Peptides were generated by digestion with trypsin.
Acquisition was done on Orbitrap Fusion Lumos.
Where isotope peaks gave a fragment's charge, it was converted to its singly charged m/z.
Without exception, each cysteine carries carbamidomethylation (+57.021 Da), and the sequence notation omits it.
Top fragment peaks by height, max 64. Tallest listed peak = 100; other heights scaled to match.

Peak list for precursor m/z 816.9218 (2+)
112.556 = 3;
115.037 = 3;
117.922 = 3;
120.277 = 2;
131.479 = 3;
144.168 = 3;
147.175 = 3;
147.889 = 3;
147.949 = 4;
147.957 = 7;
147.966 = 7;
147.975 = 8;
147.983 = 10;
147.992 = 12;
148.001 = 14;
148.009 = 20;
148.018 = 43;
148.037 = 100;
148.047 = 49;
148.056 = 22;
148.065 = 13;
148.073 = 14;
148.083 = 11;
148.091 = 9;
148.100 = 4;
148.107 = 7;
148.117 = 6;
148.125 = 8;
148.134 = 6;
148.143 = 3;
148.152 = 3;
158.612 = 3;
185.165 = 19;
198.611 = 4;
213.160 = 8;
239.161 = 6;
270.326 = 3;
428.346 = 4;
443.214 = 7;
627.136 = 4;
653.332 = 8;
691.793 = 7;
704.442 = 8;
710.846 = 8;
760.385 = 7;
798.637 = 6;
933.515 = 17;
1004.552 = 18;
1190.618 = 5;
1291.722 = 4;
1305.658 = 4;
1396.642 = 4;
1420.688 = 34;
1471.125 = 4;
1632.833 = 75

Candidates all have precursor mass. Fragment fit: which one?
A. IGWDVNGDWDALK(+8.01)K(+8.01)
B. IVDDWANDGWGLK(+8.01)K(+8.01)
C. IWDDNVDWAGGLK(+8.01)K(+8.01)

IVDDWANDGWGLK(+8.01)K(+8.01), labeled B. The b and y ion matches total 1 for A, 10 for B and 1 for C.

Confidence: 99%
What each peak is: 185.165 [a2+], 213.160 [b2+], 443.214 [b4+], 653.332 [y11++], 704.442 [y6+], 710.846 [y12++], 760.385 [y13++], 933.515 [y8+], 1004.552 [y9+], 1305.658 [y11+], 1420.688 [y12+], 1632.833 [precursor+]